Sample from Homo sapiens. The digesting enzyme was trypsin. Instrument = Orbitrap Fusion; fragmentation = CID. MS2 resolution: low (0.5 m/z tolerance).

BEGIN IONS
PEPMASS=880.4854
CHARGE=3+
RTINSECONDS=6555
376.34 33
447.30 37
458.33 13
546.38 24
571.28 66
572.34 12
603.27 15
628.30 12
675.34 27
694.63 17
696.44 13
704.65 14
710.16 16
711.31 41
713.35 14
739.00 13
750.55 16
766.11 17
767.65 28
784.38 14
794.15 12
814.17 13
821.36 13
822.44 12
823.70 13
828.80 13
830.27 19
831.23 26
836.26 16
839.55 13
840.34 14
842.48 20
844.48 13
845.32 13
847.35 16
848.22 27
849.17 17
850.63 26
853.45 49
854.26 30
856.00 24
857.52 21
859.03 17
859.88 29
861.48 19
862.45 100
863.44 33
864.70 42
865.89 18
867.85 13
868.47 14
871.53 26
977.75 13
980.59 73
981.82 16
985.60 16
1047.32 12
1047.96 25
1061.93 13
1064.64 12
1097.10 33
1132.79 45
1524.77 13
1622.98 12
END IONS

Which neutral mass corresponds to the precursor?
Evaluating 3 × (m/z − 1.00728) gives 2638.434 Da.

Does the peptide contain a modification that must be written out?
Yes, it carries a TMT 6/10/11-plex tag on the N-terminus, acetylation on K15 and a TMT 6/10/11-plex tag on K19.

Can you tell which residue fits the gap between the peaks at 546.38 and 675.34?
The observed gap, 128.96, agrees with the residue mass of glutamate (E), 129.04.

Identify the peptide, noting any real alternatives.
[TMT6plex]-EVIPVNVPEAQEEMK[Acetyl]EVAK[TMT6plex]
Assignment confidence: secure, 99%

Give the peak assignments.
m/z 376.34: y1
m/z 447.30: y2
m/z 458.33: b2
m/z 546.38: y3
m/z 571.28: b3
m/z 572.34: b3 iso1
m/z 675.34: y4
m/z 694.63: b11-18^2+
m/z 823.70: b13-18^2+
m/z 980.59: b7
m/z 1047.96: b16^2+
m/z 1097.10: b17^2+
m/z 1132.79: b18^2+

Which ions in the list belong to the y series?
y1, y2, y3 and y4.